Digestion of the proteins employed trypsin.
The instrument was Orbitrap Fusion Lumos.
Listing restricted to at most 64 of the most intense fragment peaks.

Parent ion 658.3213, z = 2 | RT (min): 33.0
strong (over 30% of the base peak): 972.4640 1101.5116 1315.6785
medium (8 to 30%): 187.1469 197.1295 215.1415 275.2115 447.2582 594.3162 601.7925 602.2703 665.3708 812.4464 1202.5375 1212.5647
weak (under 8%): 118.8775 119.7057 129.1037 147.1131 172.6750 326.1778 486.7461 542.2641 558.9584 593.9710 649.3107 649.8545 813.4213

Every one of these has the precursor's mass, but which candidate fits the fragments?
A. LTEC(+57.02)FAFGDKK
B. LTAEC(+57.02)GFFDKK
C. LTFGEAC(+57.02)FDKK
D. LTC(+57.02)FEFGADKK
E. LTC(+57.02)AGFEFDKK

Which one? A, LTEC(+57.02)FAFGDKK. How many b and y ions match? 10 for A, 5 for B, 5 for C, 6 for D and 6 for E.

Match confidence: very high
Peak labels:
- y1, 147.1131
- y2, 275.2115
- y4, 447.2582
- y5, 594.3162
- y6, 665.3708
- y7, 812.4464
- y8, 972.4640
- y8++, 486.7461
- y9, 1101.5116
- y10, 1202.5375
- y10++, 601.7925
- b2, 215.1415
- y1-H2O, 129.1037
- y9-H2O++, 542.2641
- b2-H2O, 197.1295
- b3-H2O, 326.1778
- a2, 187.1469
- precursor-H2O++, 649.3107